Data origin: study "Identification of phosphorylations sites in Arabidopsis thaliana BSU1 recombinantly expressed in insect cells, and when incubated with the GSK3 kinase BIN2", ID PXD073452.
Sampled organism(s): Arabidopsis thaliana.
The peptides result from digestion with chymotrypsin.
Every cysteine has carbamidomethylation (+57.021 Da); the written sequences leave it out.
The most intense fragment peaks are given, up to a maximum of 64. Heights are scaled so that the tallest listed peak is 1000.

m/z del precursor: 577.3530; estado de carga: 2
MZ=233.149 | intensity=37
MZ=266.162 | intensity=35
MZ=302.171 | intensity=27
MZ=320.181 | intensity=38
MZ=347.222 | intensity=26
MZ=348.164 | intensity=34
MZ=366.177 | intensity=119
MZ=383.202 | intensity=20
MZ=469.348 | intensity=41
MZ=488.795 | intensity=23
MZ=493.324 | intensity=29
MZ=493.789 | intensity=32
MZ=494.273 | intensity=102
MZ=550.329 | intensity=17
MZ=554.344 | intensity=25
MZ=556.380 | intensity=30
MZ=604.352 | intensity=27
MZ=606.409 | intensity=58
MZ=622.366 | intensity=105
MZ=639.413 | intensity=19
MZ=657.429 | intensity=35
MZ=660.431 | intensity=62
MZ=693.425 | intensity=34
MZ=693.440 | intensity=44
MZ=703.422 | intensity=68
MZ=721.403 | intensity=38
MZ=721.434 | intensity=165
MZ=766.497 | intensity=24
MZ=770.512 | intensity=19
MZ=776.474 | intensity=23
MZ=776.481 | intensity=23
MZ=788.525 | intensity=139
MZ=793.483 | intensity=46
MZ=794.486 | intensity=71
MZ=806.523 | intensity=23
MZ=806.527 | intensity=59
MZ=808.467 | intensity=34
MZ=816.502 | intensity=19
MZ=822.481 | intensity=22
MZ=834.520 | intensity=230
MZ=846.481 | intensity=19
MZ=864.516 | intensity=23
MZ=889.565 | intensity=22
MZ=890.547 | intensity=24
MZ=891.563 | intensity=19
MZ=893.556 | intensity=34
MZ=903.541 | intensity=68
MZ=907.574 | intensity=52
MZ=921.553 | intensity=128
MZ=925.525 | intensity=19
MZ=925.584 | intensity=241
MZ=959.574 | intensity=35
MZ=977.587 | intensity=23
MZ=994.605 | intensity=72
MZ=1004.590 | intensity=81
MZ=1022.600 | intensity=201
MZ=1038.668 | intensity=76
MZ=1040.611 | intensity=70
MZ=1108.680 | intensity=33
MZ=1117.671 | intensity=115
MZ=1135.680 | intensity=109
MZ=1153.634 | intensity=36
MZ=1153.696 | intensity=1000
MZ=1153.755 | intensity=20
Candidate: DLHKKVISTL - firm, 99%
Modified residues: none; Chemical formula: C52H92N14O15; Precursor error: +4.1 ppm; Cleavages seen: 9 of 9; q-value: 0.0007; Measured neutral mass: 1152.691 Da; Peptide ends: one end was not made by the enzyme
Annotated peaks:
  233.149 y(2)
  320.181 y(3)
  660.431 y(6)
  788.525 y(7)
  925.584 y(8)
  1038.668 y(9)
  366.177 b(3)
  494.273 b(4)
  622.366 b(5)
  721.434 b(6)
  834.520 b(7)
  921.553 b(8)
  1022.600 b(9)
  302.171 y(3)-18
  770.512 y(7)-18
  907.574 y(8)-18
  348.164 b(3)-18
  604.352 b(5)-18
  703.422 b(6)-18
  816.502 b(7)-18
  903.541 b(8)-18
  1004.590 b(9)-18
  693.440 a(6)
  806.527 a(7)
  893.556 a(8)
  994.605 a(9)
  1153.696 p
  266.162 internal-HK
  469.348 internal-KKVI
  493.324 internal-HKKV